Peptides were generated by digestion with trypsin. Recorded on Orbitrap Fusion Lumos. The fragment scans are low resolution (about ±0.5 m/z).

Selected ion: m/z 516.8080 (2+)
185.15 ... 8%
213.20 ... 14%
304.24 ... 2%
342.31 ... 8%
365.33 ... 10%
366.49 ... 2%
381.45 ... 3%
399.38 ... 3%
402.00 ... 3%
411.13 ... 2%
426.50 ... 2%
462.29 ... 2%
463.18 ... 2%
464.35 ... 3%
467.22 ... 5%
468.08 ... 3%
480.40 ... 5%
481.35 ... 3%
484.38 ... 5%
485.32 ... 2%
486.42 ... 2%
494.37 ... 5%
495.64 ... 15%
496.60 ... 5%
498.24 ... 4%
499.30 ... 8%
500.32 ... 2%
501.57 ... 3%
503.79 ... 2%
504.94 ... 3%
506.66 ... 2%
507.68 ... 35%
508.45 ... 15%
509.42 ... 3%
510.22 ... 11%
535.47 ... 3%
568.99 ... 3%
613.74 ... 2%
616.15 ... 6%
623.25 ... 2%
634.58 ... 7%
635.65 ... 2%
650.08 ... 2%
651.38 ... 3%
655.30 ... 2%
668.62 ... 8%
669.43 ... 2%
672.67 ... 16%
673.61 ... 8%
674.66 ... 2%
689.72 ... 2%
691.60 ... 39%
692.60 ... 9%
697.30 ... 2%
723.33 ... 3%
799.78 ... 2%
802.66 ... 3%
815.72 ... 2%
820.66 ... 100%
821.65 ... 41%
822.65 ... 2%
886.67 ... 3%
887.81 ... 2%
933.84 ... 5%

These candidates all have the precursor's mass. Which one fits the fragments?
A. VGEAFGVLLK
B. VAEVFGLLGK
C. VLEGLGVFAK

C
Matched b and y ions by option: 4 for A, 5 for B and 15 for C.

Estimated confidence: firm, 99%
Matched peaks:
y8: 820.66
y8 13C: 821.65
y7: 691.60
parent-H2O++: 507.68
b2: 213.20
y3: 365.33
y7 13C: 692.60
a2: 185.15
b3: 342.31
b7: 668.62
y6: 634.58
b5-H2O: 494.37
y9: 933.84
b4: 399.38
y8-H2O: 802.66
b9: 886.67
y4: 464.35
b4-H2O: 381.45
y6 13C: 635.65
b8: 815.72
y3 13C: 366.49
b7 13C: 669.43
b9 13C: 887.81